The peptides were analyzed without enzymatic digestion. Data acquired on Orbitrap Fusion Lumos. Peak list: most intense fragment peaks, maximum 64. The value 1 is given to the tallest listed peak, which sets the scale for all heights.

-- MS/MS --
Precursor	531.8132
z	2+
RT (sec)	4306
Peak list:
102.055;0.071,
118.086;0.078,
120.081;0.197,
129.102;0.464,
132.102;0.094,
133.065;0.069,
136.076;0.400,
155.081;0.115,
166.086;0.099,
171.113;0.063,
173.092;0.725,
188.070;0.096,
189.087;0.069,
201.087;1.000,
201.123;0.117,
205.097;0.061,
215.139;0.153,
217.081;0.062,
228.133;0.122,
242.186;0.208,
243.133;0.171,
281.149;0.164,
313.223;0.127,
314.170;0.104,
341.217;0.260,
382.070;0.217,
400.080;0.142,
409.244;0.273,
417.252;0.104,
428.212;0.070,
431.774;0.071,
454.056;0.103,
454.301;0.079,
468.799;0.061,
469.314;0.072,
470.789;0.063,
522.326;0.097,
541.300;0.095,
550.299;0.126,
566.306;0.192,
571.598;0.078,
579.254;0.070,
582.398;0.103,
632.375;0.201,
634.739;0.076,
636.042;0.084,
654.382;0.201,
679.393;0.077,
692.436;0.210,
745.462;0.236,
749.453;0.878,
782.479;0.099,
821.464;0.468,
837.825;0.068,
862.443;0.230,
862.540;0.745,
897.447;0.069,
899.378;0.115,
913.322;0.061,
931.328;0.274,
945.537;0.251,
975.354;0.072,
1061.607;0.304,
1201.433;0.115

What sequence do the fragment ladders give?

In neutral form, the 2+ precursor at m/z 531.8132 has a mass of 1061.612 Da.

y ladder from the C-terminus, baseline water + proton = 19.018:
y1 118.086: +99.068 = V
y2 281.149: +163.063 = Y
y3 409.244: +128.095 = K
y4 522.326: +113.082 = L/I
y6 692.436: +170.110 = a gap that fits A + V, or G + L/I (order open)
y7 749.453: +57.017 = G
y8 862.540: +113.087 = L/I
From the final y ion to the full peptide (MH+): 200.08 = a gap that fits A + E, or C + P (order open)

b series from the N-terminal end, starting value H+ (1.007):
b2 201.087: +200.080 = a gap that fits A + E, or C + P (order open)
b3 314.170: +113.083 = L/I
b? 428.212: +114.042 = tentatively N, or G + G
b? 541.300: +113.088 = L/I
b? 654.382: +113.082 = L/I
b? 782.479: +128.097 = K
b? 945.537: +163.058 = Y
From the last b ion to the whole peptide (MH+ - H2O): 99.07 = V

From b 428.212, y 692.436 and the neutral mass: 57.02 = G

Sequence with mass gaps: [gap 200.080]LGGLLKYV. I and L are not distinguished.

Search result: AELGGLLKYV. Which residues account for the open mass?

200.080 = AE (calculated 200.080)
Peptide mass: 1061.612 Da (calculated).

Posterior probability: 0.99
Ion assignments:
m/z 201.09: b2
m/z 749.45: y7
m/z 862.54: y8
m/z 173.09: a2
m/z 136.08: immonium Y
m/z 409.24: y3
m/z 341.22: LGGL internal
m/z 945.54: b9
m/z 692.44: y6
m/z 242.19: LK internal
m/z 654.38: b7
m/z 243.13: EL internal
m/z 281.15: y2
m/z 215.14: EL-CO internal
m/z 228.13: LGG internal
m/z 314.17: b3
m/z 782.48: b8
m/z 522.33: y4
m/z 541.30: b6
m/z 118.09: y1
m/z 102.06: immonium E
m/z 431.77: y8++
m/z 428.21: b5
m/z 171.11: LG internal